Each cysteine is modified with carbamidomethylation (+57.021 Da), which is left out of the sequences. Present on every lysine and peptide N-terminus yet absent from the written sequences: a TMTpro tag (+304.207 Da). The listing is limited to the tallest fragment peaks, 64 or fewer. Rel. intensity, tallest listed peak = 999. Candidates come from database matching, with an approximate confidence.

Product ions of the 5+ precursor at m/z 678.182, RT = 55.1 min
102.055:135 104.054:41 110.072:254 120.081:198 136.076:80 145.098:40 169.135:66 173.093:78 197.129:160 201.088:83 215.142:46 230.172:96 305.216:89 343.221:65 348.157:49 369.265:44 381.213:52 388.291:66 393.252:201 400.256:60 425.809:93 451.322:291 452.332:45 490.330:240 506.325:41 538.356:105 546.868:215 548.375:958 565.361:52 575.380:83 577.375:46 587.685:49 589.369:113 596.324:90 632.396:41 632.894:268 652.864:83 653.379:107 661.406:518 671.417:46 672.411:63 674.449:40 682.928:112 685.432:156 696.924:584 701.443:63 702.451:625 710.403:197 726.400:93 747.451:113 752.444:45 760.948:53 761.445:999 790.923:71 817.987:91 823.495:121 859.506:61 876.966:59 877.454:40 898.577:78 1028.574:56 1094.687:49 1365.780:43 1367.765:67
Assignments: 102.055 -> immonium E, 110.072 -> immonium H, 120.081 -> immonium F, 136.076 -> immonium Y, 145.098 -> internal TA-CO, 173.093 -> internal TA, 197.129 -> internal LT-H2O, 201.088 -> internal AE, 215.142 -> internal LT, 305.216 -> tag ion, 343.221 -> y3++, 348.157 -> internal AEF, 369.265 -> b1++, 425.809 -> b2++, 451.322 -> y1, 490.330 -> b3++, 538.356 -> b4-NH3++, 546.868 -> b4++, 548.375 -> y2, 575.380 -> b5++, 596.324 -> y7++, 632.894 -> b6++, 652.864 -> y8++, 661.406 -> b7++, 685.432 -> y3, 696.924 -> b8++, 726.400 -> y9++, 752.444 -> b9-H2O++, 761.445 -> b9++, 790.923 -> y10++, 817.987 -> b10++, 859.506 -> b11-H2O++, 876.966 -> y12++, 1028.574 -> y6
What it could be: {"KIEIGDGAELTAEFLYDEVHPK": "99%"}
Monoisotopic mass: 3385.8591 Da | Backbone bonds with an ion: 18 of 21 | Source protein: Twinfilin-2 (Twf2, Q9Z0P5) | Location: 294-315 | Organism: Mus musculus | Neutral mass: 3385.874 Da | Order taken from the database: T11-A12, D17-V19

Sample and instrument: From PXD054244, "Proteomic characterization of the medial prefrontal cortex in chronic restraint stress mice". Biological source: Mus musculus. The sample: material: medial prefrontal cortex. The proteins had been digested by trypsin. Which instrument? Orbitrap Fusion Lumos.